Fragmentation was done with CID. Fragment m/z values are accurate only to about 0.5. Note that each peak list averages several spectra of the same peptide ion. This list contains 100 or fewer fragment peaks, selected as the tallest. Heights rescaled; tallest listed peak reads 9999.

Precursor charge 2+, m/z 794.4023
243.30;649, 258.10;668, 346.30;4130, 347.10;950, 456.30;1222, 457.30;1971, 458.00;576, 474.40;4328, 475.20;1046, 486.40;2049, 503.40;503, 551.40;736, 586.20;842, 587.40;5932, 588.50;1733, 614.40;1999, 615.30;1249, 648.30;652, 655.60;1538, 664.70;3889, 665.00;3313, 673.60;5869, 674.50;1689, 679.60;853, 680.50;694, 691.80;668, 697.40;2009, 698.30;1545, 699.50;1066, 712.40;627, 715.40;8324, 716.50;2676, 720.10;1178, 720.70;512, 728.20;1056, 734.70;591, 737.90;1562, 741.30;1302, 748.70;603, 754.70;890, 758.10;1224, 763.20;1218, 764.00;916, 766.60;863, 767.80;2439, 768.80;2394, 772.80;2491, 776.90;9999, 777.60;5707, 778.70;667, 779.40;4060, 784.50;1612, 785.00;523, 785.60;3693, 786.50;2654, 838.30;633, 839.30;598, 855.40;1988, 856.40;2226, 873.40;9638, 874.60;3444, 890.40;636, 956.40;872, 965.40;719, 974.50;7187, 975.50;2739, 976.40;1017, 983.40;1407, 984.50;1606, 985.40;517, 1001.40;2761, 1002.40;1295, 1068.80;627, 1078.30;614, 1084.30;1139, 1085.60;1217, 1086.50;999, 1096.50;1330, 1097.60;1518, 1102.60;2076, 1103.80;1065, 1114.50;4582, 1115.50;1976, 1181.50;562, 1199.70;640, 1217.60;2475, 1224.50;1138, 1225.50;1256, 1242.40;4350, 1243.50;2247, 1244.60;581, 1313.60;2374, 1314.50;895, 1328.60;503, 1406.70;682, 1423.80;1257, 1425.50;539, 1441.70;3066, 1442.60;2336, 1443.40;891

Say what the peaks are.
b2 at 243.30 | y2-NH3 at 258.10 | y3 at 346.30 | y4-H2O at 456.30 | y4-NH3 at 457.30 | y4 at 474.40 | y4 M+1 at 475.20 | b4 at 486.40 | a5 at 586.20 | y5 at 587.40 | y5 M+1 at 588.50 | b5 at 614.40 | y12 2+ at 673.60 | b6-H2O or y6-H2O at 697.40 | y6 or b6 at 715.40 | y13 2+ at 737.90 | p-H2O 2+ at 785.60 | b8-H2O or y8-H2O at 855.40 | b8-NH3 or y8-NH3 at 856.40 | y8 or b8 at 873.40 | y9 at 974.50 | y9 M+1 at 975.50 | b9-H2O at 983.40 | b9-NH3 at 984.50 | b9-NH3 M+1 at 985.40 | b9 at 1001.40 | b9 M+1 at 1002.40 | y10-NH3 at 1085.60 | y10-NH3 M+1 at 1086.50 | b10-H2O at 1096.50 | b10-NH3 at 1097.60 | y10 at 1102.60 | b10 at 1114.50 | b10 M+1 at 1115.50 | y11-H2O at 1199.70 | y11 at 1217.60 | b11-H2O at 1224.50 | b11-NH3 at 1225.50 | b11 at 1242.40 | b11 M+1 at 1243.50 | b12 at 1313.60 | b12 M+1 at 1314.50 | y12-NH3 at 1328.60 | b13-H2O at 1423.80 | b13 at 1441.70 | b13 M+1 at 1442.60

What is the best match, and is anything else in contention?
1) LEQDQTSAQLQAQK - 0.99

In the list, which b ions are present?
b2, b4, b5, b9, b10, b11, b12 and b13.

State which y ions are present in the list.
y3, y4, y5, y9, y10, y11, y12 and y13.